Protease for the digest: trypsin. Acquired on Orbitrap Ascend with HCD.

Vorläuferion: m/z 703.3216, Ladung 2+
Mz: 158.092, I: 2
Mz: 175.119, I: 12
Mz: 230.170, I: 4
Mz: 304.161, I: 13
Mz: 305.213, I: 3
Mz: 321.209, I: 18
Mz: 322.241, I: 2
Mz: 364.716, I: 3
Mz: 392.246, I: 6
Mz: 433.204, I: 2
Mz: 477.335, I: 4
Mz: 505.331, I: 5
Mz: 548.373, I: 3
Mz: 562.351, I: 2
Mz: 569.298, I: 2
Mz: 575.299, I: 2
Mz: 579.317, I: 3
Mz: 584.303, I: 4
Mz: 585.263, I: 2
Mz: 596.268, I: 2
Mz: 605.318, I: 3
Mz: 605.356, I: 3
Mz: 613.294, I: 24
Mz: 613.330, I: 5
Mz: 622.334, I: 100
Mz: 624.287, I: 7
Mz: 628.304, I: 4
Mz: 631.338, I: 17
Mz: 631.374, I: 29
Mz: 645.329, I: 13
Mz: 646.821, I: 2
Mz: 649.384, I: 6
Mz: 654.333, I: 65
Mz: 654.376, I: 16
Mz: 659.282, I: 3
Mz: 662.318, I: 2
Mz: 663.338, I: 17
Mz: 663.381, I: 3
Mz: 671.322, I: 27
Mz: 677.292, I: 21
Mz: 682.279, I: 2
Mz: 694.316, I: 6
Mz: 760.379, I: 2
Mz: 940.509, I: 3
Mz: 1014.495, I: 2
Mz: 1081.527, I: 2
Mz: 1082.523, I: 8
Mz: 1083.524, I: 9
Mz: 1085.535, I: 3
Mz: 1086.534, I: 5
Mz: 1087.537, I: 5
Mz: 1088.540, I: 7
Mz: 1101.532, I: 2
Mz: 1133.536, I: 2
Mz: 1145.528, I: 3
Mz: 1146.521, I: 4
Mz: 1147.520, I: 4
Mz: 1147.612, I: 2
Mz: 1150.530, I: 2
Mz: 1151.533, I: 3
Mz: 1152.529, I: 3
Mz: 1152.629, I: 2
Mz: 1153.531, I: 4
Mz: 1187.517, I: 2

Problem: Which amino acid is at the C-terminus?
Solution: Arginine (R)

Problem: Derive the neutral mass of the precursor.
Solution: Computed: 1404.629 Da. Method: (m/z − 1.00728) × 2.

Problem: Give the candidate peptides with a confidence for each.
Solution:
* [TMTpro]-SIGS[Phospho]PM[Oxidation]EER 99%

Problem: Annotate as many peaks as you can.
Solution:
m/z 158.092: y(1)-NH3
m/z 175.119: y(1)
m/z 304.161: y(2)
m/z 305.213: cleaved tag
m/z 392.246: b(1)
m/z 433.204: y(3)
m/z 477.335: a(2)
m/z 505.331: b(2)
m/z 562.351: b(3)
m/z 613.294: y(5)-CH4SO
m/z 631.374: b(4)-H3PO4
m/z 654.333: p-H3PO4++
m/z 659.282: y(5)-H2O
m/z 671.322: p-CH4SO++
m/z 677.292: y(5)
m/z 694.316: p-H2O++
m/z 1133.536: b(8)-H3PO4

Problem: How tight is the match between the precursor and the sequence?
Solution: The calculated value is m/z 703.3213, and the resulting error is +0.4 ppm.

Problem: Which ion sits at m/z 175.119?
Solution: m/z 175.119 is y(1): the last residue (R), charge 1+.